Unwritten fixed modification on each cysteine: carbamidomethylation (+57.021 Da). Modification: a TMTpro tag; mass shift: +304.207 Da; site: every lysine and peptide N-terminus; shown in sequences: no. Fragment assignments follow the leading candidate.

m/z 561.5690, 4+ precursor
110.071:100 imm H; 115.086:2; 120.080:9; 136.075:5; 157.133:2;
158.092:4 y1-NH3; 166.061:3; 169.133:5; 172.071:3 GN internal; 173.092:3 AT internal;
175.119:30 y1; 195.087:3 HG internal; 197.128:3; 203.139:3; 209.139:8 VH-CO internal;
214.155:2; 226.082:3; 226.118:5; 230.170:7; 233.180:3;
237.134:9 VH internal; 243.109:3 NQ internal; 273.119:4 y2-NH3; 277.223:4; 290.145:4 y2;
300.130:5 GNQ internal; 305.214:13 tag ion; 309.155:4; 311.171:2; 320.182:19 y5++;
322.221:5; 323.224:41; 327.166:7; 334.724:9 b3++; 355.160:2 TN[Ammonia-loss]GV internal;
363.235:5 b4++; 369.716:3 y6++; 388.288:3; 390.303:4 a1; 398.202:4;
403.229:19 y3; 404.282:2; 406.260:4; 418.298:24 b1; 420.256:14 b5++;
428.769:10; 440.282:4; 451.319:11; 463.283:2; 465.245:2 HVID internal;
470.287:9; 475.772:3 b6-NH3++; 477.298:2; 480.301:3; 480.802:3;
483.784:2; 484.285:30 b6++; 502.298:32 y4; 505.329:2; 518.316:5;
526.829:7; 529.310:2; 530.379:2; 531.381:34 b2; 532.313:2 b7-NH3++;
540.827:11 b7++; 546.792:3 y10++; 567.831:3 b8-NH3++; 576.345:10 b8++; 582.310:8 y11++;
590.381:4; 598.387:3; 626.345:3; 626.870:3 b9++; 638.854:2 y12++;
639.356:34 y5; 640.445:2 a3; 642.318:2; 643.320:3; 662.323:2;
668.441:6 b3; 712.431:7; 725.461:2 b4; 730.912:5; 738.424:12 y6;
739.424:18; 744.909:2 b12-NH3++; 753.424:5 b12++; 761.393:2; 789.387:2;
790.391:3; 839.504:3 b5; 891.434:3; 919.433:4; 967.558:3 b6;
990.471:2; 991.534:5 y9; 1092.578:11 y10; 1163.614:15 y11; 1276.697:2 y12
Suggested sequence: IIHGNQIATN[Ammonia-loss]GVVHVIDR
Probability correct: 0.70
Next best: something else (confidence 0.30)

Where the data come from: Material from Homo sapiens was analysed. Protease used: trypsin. Spectra from Orbitrap Exploris 480, fragmentation method HCD.